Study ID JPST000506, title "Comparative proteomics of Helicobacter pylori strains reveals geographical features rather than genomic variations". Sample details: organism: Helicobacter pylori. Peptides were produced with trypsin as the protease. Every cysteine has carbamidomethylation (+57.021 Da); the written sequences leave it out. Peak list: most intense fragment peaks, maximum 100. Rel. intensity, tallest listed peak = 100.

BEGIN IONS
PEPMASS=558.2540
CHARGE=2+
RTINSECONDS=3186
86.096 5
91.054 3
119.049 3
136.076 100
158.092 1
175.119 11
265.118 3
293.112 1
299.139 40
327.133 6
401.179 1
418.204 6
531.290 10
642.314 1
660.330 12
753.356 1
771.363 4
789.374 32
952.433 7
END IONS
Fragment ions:
175.12 → y1 +R
418.20 → y3 +QD
531.29 → y4 +I
660.33 → y5 +E
789.37 → y6 +E
952.43 → y7 +Y
327.13 → b2 +YY
158.09 → y1-NH3
401.18 → y3-NH3
642.31 → y5-H2O
771.36 → y6-H2O
299.14 → a2
265.12 → YE-CO internal
293.11 → YE internal
86.10 → L/I immonium
136.08 → Y immonium
Call: YYEEIQDR - 0.99
Mods: none; Chemical formula: C49H70N12O18; Intensity explained: 97%; Order not fixed by the main ion series: Q6-D7